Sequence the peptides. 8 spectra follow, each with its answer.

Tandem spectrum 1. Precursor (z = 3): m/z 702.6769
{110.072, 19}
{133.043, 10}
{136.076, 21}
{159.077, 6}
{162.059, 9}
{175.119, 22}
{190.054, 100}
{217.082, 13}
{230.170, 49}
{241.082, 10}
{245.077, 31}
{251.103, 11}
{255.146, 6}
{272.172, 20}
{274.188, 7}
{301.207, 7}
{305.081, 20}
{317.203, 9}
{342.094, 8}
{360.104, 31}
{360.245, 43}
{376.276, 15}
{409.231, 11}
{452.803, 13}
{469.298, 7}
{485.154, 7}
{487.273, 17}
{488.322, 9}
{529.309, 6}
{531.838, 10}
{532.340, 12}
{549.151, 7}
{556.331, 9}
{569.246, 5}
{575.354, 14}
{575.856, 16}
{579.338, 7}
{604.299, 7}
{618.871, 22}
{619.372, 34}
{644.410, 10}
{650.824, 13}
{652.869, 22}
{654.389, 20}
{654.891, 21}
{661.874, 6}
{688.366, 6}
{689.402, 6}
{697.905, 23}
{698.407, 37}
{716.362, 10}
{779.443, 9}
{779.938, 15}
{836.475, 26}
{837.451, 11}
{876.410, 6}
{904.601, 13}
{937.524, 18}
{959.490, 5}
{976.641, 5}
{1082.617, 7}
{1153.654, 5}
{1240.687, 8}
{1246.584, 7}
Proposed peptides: {"(ac)-M(ox)DEDYSASSSAGGGK(tmt)K(tmt)": 0.99}
Theoretical neutral mass: 2104.9989 Da
Share of listed intensity explained: 55%
Bond coverage: 11 of 15
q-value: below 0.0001
Residues the ladder does not order: E3-D4, G12-K15
Assignments: 136.076 [immonium Y] | 162.059 [a_1] | 190.054 [b_1] | 230.170 [tag ion] | 241.082 [b_2-CH4SO] | 305.081 [b_2] | 342.094 [internal-DED-H2O] | 360.104 [internal-DED] | 376.276 [y_1] | 452.803 [y_5++] | 485.154 [b_4-CH4SO] | 488.322 [y_6++] | 531.838 [y_7++] | 532.340 [y_7++ 13C] | 549.151 [b_4] | 575.354 [y_8++] | 575.856 [y_8++ 13C] | 618.871 [y_9++] | 619.372 [y_9++ 13C] | 654.389 [y_10++] | 654.891 [y_10++ 13C] | 697.905 [y_11++] | 698.407 [y_11++ 13C] | 779.443 [y_12++] | 779.938 [y_12++ 13C] | 904.601 [y_5]

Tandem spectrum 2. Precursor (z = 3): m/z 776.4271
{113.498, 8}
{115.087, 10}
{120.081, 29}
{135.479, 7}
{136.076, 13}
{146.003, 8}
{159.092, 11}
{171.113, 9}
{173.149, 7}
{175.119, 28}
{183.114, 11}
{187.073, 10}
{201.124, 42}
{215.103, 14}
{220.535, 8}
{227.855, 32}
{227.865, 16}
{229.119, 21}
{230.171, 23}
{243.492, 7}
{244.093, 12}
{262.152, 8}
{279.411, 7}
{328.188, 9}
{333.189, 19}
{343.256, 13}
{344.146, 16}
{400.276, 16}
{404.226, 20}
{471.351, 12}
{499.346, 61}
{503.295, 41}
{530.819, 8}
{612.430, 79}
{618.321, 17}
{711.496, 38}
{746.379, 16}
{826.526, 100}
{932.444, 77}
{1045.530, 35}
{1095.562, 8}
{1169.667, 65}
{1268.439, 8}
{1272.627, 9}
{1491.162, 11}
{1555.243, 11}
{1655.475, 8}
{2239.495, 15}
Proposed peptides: {"(tmt)-LGVLVDIDDILGEQDVAASR": 0.99}
Theoretical neutral mass: 2326.2583 Da
Share of listed intensity explained: 76%
Bond coverage: 16 of 19
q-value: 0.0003
Residues the ladder does not order: I7-D9, G12-E13
Assignments: 171.113 [internal-LG] | 175.119 [y_1] | 187.073 [internal-GE] | 201.124 [internal-DI-CO] | 215.103 [internal-VD] | 229.119 [internal-DI] | 230.171 [tag ion] | 244.093 [internal-QD] | 262.152 [y_2] | 328.188 [internal-LVD] | 333.189 [y_3] | 343.256 [b_1] | 344.146 [internal-DID] | 400.276 [b_2] | 404.226 [y_4] | 471.351 [a_3] | 499.346 [b_3] | 503.295 [y_5] | 612.430 [b_4] | 618.321 [y_6] | 711.496 [b_5] | 746.379 [y_7] | 826.526 [b_6] | 932.444 [y_9] | 1045.530 [y_10] | 1169.667 [b_9]

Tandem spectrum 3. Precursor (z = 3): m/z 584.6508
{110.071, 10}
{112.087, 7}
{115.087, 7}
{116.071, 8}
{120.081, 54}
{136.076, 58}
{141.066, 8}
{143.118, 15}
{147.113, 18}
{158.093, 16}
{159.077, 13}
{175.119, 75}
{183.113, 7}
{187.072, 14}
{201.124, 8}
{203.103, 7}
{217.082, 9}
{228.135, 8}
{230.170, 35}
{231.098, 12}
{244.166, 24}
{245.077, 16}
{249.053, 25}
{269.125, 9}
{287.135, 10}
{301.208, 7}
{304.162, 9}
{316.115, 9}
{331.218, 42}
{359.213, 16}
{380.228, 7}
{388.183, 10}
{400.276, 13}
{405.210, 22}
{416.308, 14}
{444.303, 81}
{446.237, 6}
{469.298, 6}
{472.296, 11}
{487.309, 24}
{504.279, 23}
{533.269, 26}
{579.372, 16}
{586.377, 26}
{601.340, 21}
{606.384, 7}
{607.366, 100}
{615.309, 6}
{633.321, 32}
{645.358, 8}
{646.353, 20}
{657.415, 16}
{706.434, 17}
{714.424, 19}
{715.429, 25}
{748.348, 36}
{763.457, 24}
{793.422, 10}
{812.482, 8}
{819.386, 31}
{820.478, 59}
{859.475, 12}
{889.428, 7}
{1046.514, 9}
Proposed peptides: {"(tmt)-TIYVGGLADEVTER": 0.99}
Theoretical neutral mass: 1750.9304 Da
Share of listed intensity explained: 64%
Bond coverage: 13 of 13
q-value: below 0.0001
Residues the ladder does not order: none
Assignments: 112.087 [immonium R-NH3] | 136.076 [immonium Y] | 158.093 [y_1-NH3] | 159.077 [internal-AD-CO] | 175.119 [y_1] | 183.113 [internal-VT-H2O] | 187.072 [internal-AD] | 201.124 [internal-VT] | 203.103 [internal-TE-CO] | 217.082 [internal-DE-CO] | 228.135 [internal-GGL] | 230.170 [tag ion] | 231.098 [internal-TE] | 245.077 [internal-DE] | 287.135 [y_2-NH3] | 304.162 [y_2] | 316.115 [internal-ADE] | 331.218 [b_1] | 388.183 [y_3-NH3] | 405.210 [y_3] | 416.308 [a_2] | 444.303 [b_2] | 504.279 [y_4] | 579.372 [a_3] | 607.366 [b_3] | 615.309 [y_5-H2O] | 633.321 [y_5] | 706.434 [b_4] | 748.348 [y_6] | 763.457 [b_5] | 819.386 [y_7] | 820.478 [b_6] | 1046.514 [y_10]

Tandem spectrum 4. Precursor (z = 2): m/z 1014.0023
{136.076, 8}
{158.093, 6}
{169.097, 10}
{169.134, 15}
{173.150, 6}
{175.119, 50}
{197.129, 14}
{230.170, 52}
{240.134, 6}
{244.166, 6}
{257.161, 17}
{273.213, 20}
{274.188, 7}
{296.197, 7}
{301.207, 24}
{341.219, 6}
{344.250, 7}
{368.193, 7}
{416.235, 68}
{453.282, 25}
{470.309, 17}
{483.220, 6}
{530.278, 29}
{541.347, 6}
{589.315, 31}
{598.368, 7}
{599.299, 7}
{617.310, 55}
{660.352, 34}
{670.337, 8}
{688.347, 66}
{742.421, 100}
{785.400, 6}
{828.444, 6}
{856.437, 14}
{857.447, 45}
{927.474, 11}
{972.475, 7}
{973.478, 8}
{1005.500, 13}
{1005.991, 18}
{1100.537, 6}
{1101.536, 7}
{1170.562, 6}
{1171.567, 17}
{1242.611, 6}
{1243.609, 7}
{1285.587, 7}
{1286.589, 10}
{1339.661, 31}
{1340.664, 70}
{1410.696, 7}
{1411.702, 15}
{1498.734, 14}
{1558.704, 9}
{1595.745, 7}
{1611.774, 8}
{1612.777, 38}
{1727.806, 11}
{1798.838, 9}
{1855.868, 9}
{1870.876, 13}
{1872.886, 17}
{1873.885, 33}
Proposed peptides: {"(tmt)-ADNSAPAAQDDGSGAPVVR": 0.99}
Theoretical neutral mass: 2025.9919 Da
Share of listed intensity explained: 75%
Bond coverage: 16 of 18
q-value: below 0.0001
Residues the ladder does not order: G12-S13, P16-V17
Assignments: 158.093 [y_1-NH3] | 169.097 [internal-AP] | 169.134 [internal-PV-CO] | 175.119 [y_1] | 197.129 [internal-PV] | 230.170 [tag ion] | 240.134 [internal-APA] | 257.161 [y_2-NH3] | 273.213 [a_1] | 274.188 [y_2] | 296.197 [internal-PVV] | 301.207 [b_1] | 368.193 [internal-PAAQ] | 416.235 [b_2] | 453.282 [y_4-NH3] | 470.309 [y_4] | 483.220 [internal-PAAQD] | 530.278 [b_3] | 541.347 [y_5] | 589.315 [a_4] | 598.368 [y_6] | 599.299 [b_4-H2O] | 617.310 [b_4] | 660.352 [a_5] | 670.337 [y_14++] | 688.347 [b_5] | 742.421 [y_8] | 785.400 [b_6] | 828.444 [a_7] | 856.437 [b_7] | 857.447 [y_9] | 927.474 [b_8] | 972.475 [y_10] | 973.478 [y_10 13C] | 1100.537 [y_11] | 1101.536 [y_11 13C] | 1170.562 [b_10] | 1171.567 [y_12] | 1242.611 [y_13] | 1243.609 [y_13 13C] | 1285.587 [b_11] | 1286.589 [b_11 13C] | 1339.661 [y_14] | 1410.696 [y_15] | 1611.774 [y_17]

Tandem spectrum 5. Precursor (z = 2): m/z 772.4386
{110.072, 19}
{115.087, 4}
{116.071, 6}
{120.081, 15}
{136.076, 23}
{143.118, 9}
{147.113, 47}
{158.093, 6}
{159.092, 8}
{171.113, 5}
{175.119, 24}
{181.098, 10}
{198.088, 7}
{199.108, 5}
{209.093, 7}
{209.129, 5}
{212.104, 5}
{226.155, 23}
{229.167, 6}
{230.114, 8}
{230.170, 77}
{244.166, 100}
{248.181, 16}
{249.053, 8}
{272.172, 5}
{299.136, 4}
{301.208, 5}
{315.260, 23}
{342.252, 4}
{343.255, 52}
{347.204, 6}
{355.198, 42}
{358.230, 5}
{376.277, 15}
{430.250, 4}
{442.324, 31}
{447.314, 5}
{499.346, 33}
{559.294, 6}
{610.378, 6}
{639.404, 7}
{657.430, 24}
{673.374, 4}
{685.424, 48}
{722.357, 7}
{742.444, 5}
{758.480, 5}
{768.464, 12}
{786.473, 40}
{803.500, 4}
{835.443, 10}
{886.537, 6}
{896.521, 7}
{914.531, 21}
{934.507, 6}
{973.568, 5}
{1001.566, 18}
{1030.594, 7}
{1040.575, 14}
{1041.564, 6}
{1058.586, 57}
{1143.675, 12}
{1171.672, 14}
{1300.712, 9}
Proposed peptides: {"(tmt)-AEEYLVYAK(tmt)": 0.90}
Theoretical neutral mass: 1542.8699 Da
Share of listed intensity explained: 16%
Bond coverage: 8 of 8
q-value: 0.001
Residues the ladder does not order: none
Assignments: 136.076 [immonium Y] | 230.170 [tag ion] | 301.208 [b_1] | 376.277 [y_1] | 430.250 [b_2] | 447.314 [y_2] | 559.294 [b_3] | 610.378 [y_3] | 722.357 [b_4] | 835.443 [b_5] | 934.507 [b_6]

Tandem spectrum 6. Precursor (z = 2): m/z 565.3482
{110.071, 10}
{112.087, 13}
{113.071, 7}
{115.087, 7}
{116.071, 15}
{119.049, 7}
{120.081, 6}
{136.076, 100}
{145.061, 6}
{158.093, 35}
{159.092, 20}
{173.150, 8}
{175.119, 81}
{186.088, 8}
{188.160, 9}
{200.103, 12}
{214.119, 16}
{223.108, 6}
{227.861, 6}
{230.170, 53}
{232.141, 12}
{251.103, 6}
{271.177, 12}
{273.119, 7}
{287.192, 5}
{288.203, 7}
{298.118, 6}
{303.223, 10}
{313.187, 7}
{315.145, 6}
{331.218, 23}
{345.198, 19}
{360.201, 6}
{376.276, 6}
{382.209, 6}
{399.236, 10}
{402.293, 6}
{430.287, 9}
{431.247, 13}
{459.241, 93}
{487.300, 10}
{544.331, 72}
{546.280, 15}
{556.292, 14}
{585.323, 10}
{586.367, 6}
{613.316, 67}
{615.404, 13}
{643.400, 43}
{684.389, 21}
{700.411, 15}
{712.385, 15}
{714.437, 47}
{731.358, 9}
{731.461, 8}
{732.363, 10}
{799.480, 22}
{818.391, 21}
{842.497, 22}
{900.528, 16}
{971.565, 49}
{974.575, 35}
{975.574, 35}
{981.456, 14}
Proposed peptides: {"(tmt)-TVNVAQLR": 0.99}
Theoretical neutral mass: 1128.6818 Da
Share of listed intensity explained: 40%
Bond coverage: 7 of 7
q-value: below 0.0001
Residues the ladder does not order: none
Assignments: 112.087 [immonium R-NH3] | 158.093 [y_1-NH3] | 175.119 [y_1] | 230.170 [tag ion] | 271.177 [y_2-NH3] | 288.203 [y_2] | 303.223 [a_1] | 313.187 [internal-VNV] | 331.218 [b_1] | 399.236 [y_3-NH3] | 402.293 [a_2] | 430.287 [b_2] | 487.300 [y_4] | 544.331 [b_3] | 586.367 [y_5] | 615.404 [a_4] | 643.400 [b_4] | 700.411 [y_6] | 714.437 [b_5] | 799.480 [y_7] | 842.497 [b_6]

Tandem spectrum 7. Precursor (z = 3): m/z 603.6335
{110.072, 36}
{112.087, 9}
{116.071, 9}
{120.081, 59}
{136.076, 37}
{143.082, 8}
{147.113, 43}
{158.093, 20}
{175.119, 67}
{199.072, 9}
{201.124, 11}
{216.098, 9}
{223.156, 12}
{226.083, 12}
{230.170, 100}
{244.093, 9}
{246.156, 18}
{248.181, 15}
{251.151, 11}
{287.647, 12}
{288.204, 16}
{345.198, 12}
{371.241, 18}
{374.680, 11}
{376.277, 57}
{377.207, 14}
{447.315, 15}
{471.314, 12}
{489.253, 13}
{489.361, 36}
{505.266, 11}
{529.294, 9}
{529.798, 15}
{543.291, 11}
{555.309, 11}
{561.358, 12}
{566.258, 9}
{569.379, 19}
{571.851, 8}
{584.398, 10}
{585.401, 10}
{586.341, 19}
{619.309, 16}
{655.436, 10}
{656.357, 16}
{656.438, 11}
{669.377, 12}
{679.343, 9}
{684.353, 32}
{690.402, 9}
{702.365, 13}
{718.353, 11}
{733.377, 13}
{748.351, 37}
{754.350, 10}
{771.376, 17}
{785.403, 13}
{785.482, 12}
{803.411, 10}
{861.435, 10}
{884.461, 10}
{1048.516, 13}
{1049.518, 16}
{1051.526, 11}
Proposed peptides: {"(tmt)-M(ox)QNELLNNGDM(ox)LR": 0.99}
Theoretical neutral mass: 1807.8760 Da
Share of listed intensity explained: 34%
Bond coverage: 7 of 12
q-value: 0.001
Residues the ladder does not order: L6-M11
Assignments: 112.087 [immonium R-NH3] | 158.093 [y_1-NH3] | 175.119 [y_1] | 230.170 [tag ion] | 288.204 [y_2] | 371.241 [y_3-CH4SO] | 377.207 [b_1] | 505.266 [b_2] | 543.291 [y_5-CH4SO] | 555.309 [b_3-CH4SO] | 619.309 [b_3] | 684.353 [b_4-CH4SO] | 748.351 [b_4] | 771.376 [y_7-CH4SO] | 861.435 [b_5] | 884.461 [y_8-CH4SO]

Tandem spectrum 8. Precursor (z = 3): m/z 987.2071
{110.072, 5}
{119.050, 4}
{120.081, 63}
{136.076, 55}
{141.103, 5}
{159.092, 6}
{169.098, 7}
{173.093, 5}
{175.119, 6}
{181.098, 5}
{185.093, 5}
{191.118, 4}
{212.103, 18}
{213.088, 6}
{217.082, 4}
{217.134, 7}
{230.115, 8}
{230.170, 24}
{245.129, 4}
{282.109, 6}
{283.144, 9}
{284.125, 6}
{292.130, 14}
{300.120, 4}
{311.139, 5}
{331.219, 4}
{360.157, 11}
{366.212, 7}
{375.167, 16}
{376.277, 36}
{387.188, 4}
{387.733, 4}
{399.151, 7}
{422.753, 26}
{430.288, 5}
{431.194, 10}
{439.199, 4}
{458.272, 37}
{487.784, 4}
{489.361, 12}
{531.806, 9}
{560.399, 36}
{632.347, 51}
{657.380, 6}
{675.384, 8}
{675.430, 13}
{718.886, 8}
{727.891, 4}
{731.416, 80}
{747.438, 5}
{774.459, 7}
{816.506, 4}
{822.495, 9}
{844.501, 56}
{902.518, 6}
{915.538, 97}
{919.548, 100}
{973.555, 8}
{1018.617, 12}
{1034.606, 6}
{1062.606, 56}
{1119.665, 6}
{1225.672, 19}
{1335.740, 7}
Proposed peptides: {"(tmt)-TVSDVIAFYQTAVDTTVPFDALK(tmt)": 0.99}
Theoretical neutral mass: 2958.5996 Da
Share of listed intensity explained: 79%
Bond coverage: 17 of 22
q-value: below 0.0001
Residues the ladder does not order: S3-D4, Q10-V13, D14-T15
Assignments: 120.081 [immonium F] | 136.076 [immonium Y] | 173.093 [internal-TA] | 212.103 [internal-QT-H2O] | 217.082 [internal-DT] | 217.134 [internal-PF-CO] | 230.115 [internal-QT] | 230.170 [tag ion] | 245.129 [internal-PF] | 283.144 [internal-FY-CO] | 292.130 [internal-YQ] | 311.139 [internal-FY] | 331.219 [b_1] | 360.157 [internal-PFD] | 376.277 [y_1] | 387.188 [internal-TAVD] | 430.288 [b_2] | 431.194 [internal-PFDA] | 439.199 [internal-FYQ] | 489.361 [y_2] | 560.399 [y_3] | 632.347 [b_4] | 675.430 [y_4] | 731.416 [b_5] | 816.506 [a_6] | 822.495 [y_5] | 844.501 [b_6] | 902.518 [y_6-NH3] | 915.538 [b_7] | 919.548 [y_6] | 1018.617 [y_7] | 1034.606 [a_8] | 1062.606 [b_8] | 1119.665 [y_8] | 1225.672 [b_9] | 1335.740 [y_10]

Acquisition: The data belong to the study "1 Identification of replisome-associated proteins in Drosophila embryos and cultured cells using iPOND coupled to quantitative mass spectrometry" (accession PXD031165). Species of origin: Drosophila melanogaster. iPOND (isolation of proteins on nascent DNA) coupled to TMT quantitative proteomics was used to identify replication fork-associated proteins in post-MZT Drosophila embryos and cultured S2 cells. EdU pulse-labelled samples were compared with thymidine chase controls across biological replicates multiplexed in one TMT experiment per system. EdU pulse (about 10 min) or thymidine chase (30 min), formaldehyde fixation, click biotinylation, streptavidin capture; trypsin digestion, TMT10plex labelling, MudPIT LC-MS/MS on Exploris 480 (embryos) or Q Exactive HF (S2 cells), Proteome Discoverer search results. The sample: extract: iPOND streptavidin pull-down of EdU-labelled nascent chromatin; multiplexed conditions: EdU pulse and thymidine chase replicates. Enzymatic digestion was performed using trypsin. MS2 fragmentation method: HCD.